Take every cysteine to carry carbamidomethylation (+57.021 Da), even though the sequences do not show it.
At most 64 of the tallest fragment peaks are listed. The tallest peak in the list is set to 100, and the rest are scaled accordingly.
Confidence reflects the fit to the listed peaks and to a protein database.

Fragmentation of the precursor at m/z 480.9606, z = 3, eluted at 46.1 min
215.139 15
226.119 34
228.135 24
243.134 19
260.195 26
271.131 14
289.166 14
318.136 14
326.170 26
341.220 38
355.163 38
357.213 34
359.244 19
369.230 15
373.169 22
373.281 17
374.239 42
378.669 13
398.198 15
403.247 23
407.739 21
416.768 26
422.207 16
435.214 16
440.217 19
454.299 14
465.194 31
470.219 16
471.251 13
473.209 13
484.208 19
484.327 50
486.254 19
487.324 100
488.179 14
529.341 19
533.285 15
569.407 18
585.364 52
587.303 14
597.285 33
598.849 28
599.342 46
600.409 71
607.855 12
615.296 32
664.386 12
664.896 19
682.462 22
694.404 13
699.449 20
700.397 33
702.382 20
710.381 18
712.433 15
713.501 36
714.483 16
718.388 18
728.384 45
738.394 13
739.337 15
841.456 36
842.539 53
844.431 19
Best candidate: LLEDKEIILNLK
Certainty: 0.99
Elemental formula: C66H117N15O20; Calculated mass: 1439.8599 Da; Precursor error: +0.0 ppm; Intensity explained: 39%; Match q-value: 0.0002; Measured neutral mass: 1439.860 Da
Fragment ions: 260.195 -> y2+; 374.239 -> y3+; 487.324 -> y4+; 600.409 -> y5+; 713.501 -> y6+; 842.539 -> y7+; 607.855 -> y10++; 664.386 -> y11++; 471.251 -> b4+; 599.342 -> b5+; 728.384 -> b6+; 841.456 -> b7+; 357.213 -> y3-NH3+; 598.849 -> y10-H2O++; 710.381 -> b6-H2O+; 341.220 -> internal ILN; 486.254 -> internal LEDK

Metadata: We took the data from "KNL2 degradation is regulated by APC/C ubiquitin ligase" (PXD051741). This one is from Arabidopsis thaliana. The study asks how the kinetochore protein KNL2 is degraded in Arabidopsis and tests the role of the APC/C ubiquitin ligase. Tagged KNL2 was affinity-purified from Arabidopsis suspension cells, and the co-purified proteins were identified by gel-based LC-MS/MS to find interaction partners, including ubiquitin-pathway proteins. Sample details: extract: IgG bead affinity purification, in-gel tryptic digest. The peptides come from proteins digested with trypsin. Instrument: maXis.